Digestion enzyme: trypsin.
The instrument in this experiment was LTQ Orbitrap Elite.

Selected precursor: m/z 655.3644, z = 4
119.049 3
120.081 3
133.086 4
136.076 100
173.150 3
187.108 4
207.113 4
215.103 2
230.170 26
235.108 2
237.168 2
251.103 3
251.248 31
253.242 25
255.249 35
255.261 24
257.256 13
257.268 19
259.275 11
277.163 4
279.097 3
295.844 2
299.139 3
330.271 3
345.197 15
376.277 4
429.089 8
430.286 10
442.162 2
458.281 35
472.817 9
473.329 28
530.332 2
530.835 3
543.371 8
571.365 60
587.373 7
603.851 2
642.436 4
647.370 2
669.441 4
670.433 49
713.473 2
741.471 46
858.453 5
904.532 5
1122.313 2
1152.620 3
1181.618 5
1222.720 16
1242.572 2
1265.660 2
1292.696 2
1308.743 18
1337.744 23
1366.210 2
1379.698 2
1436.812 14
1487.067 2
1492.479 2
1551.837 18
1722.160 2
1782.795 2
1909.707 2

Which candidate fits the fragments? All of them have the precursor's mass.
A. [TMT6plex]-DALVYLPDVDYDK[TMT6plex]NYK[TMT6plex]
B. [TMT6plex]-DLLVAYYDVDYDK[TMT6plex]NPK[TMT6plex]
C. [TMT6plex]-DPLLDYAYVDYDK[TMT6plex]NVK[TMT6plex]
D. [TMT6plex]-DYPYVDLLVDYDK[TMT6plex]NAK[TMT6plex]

Choose B, [TMT6plex]-DLLVAYYDVDYDK[TMT6plex]NPK[TMT6plex].

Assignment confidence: near certain, 99%
Assigned peaks:
- y1, 376.277
- y2, 473.329
- y2²⁺, 237.168
- y3, 587.373
- y4²⁺, 472.817
- y5²⁺, 530.332
- y6, 1222.720
- y7, 1337.744
- y8, 1436.812
- y9, 1551.837
- b1, 345.197
- b2, 458.281
- b3, 571.365
- b4, 670.433
- b5, 741.471
- b6, 904.532
- a2, 430.286
- a3, 543.371
- a4, 642.436
- a5, 713.473
- int(DV-CO), 187.108
- int(AY-CO), 207.113
- int(DV), 215.103
- int(AY), 235.108
- int(YD-CO), 251.103
- int(YD), 279.097
- int(YYD), 442.162
- Y immonium, 136.076
- intact tag, 230.170